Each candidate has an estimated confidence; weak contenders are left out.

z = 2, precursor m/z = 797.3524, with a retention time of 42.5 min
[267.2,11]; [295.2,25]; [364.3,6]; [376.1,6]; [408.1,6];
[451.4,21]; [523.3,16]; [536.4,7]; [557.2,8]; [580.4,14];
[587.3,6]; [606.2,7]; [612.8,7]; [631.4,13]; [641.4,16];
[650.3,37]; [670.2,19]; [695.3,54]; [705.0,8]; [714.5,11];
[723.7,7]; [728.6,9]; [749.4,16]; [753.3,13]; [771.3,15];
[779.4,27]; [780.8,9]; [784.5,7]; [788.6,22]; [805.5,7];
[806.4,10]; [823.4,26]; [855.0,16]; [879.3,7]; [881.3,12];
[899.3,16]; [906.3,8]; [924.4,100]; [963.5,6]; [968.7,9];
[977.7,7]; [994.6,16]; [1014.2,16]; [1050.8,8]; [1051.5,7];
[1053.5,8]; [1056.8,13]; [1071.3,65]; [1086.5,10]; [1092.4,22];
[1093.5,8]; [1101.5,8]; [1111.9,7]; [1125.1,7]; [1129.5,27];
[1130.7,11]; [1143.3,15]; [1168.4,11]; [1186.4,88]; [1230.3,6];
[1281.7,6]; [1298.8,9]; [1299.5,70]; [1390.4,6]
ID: FFLDFTQDESC[+57.0215]GK, secure, 99%
Modifications: carbamidomethylation on C11
Theoretical neutral mass: 1592.6817 Da
Error: +5.4 ppm
Explained intensity: 66%
Bonds covered: 10 of 12
Order not fixed by the main ion series: G12-K13
Interpreted peaks: y3 364.3 | y5 580.4 | y6 695.3 | y7 823.4 | y8 924.4 | y9 1071.3 | y9++ 536.4 | y10 1186.4 | y11 1299.5 | y11++ 650.3 | b2 295.2 | b3 408.1 | b4 523.3 | b5 670.2 | b6 771.3 | b7 899.3 | b8 1014.2 | b9 1143.3 | b10 1230.3 | b11 1390.4 | y8-H2O 906.3 | y9-H2O 1053.5 | y10-H2O 1168.4 | y11-H2O 1281.7 | y11-H2O++ 641.4 | b6-H2O 753.3 | b7-H2O 881.3 | a2 267.2 | precursor-H2O++ 788.6

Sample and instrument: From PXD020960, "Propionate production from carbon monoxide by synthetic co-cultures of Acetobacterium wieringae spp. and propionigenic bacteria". The study covers Acetobacterium wieringae and Anaerotignum neopropionicum DSM 3847. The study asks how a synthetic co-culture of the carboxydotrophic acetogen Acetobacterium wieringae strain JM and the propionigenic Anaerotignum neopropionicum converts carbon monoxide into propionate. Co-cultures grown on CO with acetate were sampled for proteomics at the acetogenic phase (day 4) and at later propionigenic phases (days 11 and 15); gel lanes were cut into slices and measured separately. Sample conditions: strain: Acetobacterium wieringae strain JM + Anaerotignum neopropionicum DSM 3847; material: cell pellet; treatment: carbon monoxide with 20 mM acetate; medium: basal medium with 1 mM formate, 0.1 g/L yeast extract, 20 mM acetate, CO/N2/CO2 (50:30:20) headspace; time: day 15; extract: SDS lysate, in-gel trypsin digest; fraction: gel slice 1. Digested with trypsin. MS2 spectra: CID, acquired on LTQ Orbitrap. MS2 resolution: low (0.5 m/z tolerance).